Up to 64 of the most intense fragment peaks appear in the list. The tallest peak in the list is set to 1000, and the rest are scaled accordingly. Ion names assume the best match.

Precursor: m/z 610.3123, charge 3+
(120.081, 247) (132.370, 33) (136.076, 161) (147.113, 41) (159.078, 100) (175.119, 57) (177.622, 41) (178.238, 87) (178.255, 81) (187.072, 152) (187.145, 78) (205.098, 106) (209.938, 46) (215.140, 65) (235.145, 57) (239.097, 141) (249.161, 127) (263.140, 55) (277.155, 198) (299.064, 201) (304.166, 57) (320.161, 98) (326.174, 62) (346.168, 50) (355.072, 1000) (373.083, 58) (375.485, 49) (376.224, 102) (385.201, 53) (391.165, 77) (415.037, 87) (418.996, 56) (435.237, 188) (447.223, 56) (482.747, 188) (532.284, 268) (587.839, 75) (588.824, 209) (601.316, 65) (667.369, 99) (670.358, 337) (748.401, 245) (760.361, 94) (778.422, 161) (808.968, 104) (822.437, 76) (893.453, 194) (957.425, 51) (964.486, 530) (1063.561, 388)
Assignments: F immonium at 120.081; Y immonium at 136.076; a2 at 159.078; y1 at 175.119; b2 at 187.072; FG internal at 205.098; VY-CO internal at 235.145; YL-CO internal at 249.161; VY internal at 263.140; YL internal at 277.155; FGV internal at 304.166; GVY internal at 320.161; VYL internal at 376.224; b4 at 391.165; y3 at 435.237; y8++ at 447.223; y9++ at 482.747; y10++ at 532.284; y11++ at 588.824; y12++ at 670.358; y14++ at 748.401; y7 at 778.422; y8 at 893.453; y9 at 964.486; y10 at 1063.561
Best candidate: GEFGVYLVADGTGKPYR
P(correct): 99%
Modifications: none; Molecular formula: C84H125N21O25; Monoisotopic mass: 1827.9155 Da; Mass error: -0.3 ppm; Backbone bonds with an ion: 11 of 16; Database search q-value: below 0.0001; Residues whose order the peaks leave open: G1-E2, G11-K14, P15-Y16

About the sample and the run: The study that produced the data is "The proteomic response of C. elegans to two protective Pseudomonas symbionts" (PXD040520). Sample origin: Caenorhabditis elegans. For digestion, trypsin was used. Tandem mass spectra were obtained on Orbitrap Fusion Lumos by means of HCD fragmentation.